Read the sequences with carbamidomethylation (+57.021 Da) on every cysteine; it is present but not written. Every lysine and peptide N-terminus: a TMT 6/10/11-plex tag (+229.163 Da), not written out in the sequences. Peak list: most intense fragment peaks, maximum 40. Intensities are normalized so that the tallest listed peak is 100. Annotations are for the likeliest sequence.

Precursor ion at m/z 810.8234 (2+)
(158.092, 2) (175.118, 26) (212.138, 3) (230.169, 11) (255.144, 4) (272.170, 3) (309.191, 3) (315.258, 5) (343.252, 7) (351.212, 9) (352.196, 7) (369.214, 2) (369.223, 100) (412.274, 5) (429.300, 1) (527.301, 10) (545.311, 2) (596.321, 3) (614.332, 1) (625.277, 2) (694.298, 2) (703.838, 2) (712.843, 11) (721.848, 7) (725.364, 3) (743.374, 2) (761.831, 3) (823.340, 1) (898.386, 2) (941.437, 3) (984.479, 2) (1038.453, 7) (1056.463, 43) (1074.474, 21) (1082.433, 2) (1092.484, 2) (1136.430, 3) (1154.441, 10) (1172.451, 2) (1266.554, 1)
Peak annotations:
- 158.092: y1-NH3+
- 175.118: y1+
- 230.169: tag ion
- 255.144: y2-NH3+
- 272.170: y2+
- 315.258: a1+
- 343.252: b1+
- 351.212: y3-H2O+
- 352.196: y3-NH3+
- 369.223: y3+
- 412.274: b2-H3PO4+
- 527.301: b3-H3PO4+
- 614.332: b4-H3PO4+
- 625.277: b3+
- 694.298: b4-H2O+
- 743.374: b5-H3PO4+
- 761.831: p-H3PO4++
- 823.340: b5-H2O+
- 898.386: y8-H3PO4+
- 1154.441: b8-H3PO4+
Leading candidate: IS(ph)DSES(ph)EDPPR, probability 95%
Modified residues: phosphorylation on S2 and phosphorylation on S6
Molecular formula: C57[13C]4H100N15[15N]O31P2
Backbone bonds with an ion: 5 of 10
Taxon: Homo sapiens
Measured neutral mass: 1619.632 Da
Residues the ladder does not order: S2-D3, S4-D8

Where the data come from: Taxonomy: Homo sapiens. Conditions of this sample: material: cells; medium: IMDM with GlutaMAX and 10% fetal bovine serum; extract: pSer/pThr phosphopeptides (Ti4+-IMAC). The digestion used trypsin. Instrument and fragmentation method: Q Exactive Plus, HCD.